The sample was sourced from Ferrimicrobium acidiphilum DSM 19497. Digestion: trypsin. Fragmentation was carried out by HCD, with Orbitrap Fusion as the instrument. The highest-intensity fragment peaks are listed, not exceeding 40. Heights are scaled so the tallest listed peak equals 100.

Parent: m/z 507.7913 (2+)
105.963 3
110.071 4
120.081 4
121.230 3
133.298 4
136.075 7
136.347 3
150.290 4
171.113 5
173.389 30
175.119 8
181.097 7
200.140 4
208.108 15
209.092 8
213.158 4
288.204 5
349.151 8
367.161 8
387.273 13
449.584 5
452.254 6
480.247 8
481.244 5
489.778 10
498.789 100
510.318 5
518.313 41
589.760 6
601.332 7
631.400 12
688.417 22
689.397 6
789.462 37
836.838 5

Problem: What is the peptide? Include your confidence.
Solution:
* QPTGLMVLR [0.99]

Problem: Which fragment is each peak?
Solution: y1 175.119; y2 288.204; y3 387.273; y4 518.313; y5 631.400; y6 688.417; y7 789.462; b2-H2O 208.108; b2-NH3 209.092; b4-NH3 367.161; b5-NH3 480.247; parent-H2O++ 498.789; int(GL) 171.113; int(VL) 213.158